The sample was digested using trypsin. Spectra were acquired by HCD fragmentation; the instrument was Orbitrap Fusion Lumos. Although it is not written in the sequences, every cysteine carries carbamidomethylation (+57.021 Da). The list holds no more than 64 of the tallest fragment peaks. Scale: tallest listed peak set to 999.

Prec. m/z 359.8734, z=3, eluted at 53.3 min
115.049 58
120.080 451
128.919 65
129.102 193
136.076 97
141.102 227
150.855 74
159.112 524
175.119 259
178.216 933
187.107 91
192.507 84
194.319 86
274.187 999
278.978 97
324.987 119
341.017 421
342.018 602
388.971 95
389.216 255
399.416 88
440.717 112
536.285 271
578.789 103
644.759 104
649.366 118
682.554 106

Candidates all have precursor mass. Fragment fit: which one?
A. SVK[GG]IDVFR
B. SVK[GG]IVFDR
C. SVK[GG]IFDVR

C
Per candidate, the matched b and y ions number 4 for A, 4 for B and 6 for C.

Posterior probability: 0.99
Assignments:
* 274.19 = y2
* 159.11 = a2
* 120.08 = imm F
* 536.29 = y4
* 175.12 = y1
* 389.22 = y3
* 649.37 = y5
* 187.11 = b2